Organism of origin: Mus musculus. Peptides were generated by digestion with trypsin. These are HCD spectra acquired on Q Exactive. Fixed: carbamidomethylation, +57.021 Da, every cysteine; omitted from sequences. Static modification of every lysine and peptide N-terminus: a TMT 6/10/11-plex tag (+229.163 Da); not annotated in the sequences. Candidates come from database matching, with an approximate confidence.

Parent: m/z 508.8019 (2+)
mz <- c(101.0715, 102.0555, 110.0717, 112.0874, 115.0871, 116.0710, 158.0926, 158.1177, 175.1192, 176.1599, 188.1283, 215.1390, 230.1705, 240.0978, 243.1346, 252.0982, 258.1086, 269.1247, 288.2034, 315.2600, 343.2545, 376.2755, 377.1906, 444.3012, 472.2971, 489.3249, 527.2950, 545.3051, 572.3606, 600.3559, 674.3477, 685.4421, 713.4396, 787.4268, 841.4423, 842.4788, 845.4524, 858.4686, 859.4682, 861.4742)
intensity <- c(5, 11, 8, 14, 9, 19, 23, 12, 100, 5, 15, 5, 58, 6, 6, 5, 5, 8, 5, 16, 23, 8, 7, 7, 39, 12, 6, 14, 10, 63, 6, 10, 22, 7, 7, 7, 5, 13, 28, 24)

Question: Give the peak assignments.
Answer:
* 175.1192 = y1
* 545.3051 = y5
* 674.3477 = y6
* 343.2545 = b1
* 472.2971 = b2
* 600.3559 = b4
* 713.4396 = b5
* 842.4788 = b6
* 158.0926 = y1-NH3
* 527.2950 = y5-H2O
* 315.2600 = a1
* 444.3012 = a2
* 572.3606 = a4
* 685.4421 = a5
* 215.1390 = IE-CO internal
* 240.0978 = EAG-H2O internal
* 243.1346 = IE internal
* 258.1086 = EAG internal
* 102.0555 = Imm-E
* 112.0874 = Imm-R-NH3
* 230.1705 = whole tag

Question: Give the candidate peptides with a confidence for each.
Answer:
  IEAGIER - 95%

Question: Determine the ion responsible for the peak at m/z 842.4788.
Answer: Peak at m/z 842.4788, assigned b6: the first 6 residues (IEAGIE), charge 1+.

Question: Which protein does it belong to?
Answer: Guanine nucleotide-binding protein G(I)/G(S)/G(O) subunit gamma-7 (Gng7, Q61016), residues 19 to 25.

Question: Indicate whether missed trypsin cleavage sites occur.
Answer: No missed cleavages.

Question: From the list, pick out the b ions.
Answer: b1, b2, b4, b5 and b6.